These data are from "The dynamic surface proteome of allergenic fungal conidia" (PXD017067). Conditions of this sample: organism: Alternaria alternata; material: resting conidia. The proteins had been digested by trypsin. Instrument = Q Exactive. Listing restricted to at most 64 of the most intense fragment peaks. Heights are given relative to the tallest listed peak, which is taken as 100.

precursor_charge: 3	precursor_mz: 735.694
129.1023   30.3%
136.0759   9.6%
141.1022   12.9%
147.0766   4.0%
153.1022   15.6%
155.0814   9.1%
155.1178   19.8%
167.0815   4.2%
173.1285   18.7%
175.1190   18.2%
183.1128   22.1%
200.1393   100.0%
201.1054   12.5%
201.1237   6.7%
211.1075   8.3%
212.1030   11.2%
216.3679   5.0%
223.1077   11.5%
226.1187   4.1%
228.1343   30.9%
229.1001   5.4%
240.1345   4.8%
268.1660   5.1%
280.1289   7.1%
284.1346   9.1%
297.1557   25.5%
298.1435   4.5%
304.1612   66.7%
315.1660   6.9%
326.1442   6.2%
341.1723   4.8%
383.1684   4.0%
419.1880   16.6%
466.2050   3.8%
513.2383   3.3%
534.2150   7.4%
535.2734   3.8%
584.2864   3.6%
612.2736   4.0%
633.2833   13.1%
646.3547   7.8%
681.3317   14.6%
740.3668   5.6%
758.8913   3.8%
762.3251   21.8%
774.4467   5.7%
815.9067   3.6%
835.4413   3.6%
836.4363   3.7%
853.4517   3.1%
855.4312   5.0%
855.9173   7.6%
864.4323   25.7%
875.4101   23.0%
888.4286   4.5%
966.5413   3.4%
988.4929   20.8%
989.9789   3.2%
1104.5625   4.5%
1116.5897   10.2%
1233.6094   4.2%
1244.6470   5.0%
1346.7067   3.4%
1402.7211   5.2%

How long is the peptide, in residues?
It has 19 residues.

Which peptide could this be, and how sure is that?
{"NISYPNNGTQKLIEVDDER": "99%"}

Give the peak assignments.
200.1393 a2
304.1612 y2
228.1343 b2
864.4323 y15^2
297.1557 b3-H2O
875.4101 y7
183.1128 int IS-H2O
762.3251 y6
988.4929 y8
173.1285 int IS-CO
175.1190 y1
419.1880 y3
633.2833 y5
212.1030 int PN
1116.5897 y9
136.0759 imm. Y
211.1075 b2-NH3
855.9173 y15-NH3^2
534.2150 y4
315.1660 b3
201.1237 int IS
326.1442 int PNN
1402.7211 y12
1244.6470 y10
855.4312 y15-H2O^2
383.1684 int PNNG
612.2736 int PNNGTQ
836.4363 b15^2
815.9067 y14^2

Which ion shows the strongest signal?
Assignment for m/z 200.1393: a2, i.e. the first 2 residues (NI), charge 1+, minus CO.

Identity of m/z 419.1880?
m/z 419.1880 is identified as y3, representing the last 3 residues (DER), charge 1+.